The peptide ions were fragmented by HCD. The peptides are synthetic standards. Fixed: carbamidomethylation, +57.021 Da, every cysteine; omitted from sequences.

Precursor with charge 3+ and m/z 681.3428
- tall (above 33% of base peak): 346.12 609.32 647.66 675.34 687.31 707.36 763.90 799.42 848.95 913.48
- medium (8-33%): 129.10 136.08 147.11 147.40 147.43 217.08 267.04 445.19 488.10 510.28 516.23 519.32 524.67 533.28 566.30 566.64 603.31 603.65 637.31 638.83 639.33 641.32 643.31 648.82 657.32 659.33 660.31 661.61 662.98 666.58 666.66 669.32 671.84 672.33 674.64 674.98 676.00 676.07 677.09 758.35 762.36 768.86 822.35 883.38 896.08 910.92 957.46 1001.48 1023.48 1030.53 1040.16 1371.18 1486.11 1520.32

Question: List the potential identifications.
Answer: TDEVAIHQESRAADLGTTK [very strong, 99%]

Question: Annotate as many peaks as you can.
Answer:
y15²⁺ 799.42
y13²⁺ 707.36
y14²⁺ 763.90
y17³⁺ 609.32
p-H2O³⁺ 675.34
y17²⁺ 913.48
y16²⁺ 848.95
b3 346.12
y18³⁺ 647.66
y16³⁺ iso1 566.64
y10²⁺ 510.28
y1-H2O 129.10
b2 217.08
b14²⁺ 762.36
y5 519.32
y1 147.11
b4 445.19
y16³⁺ 566.30
y12²⁺ iso1 639.33
b9 1023.48
b5 516.23
y12²⁺ 638.83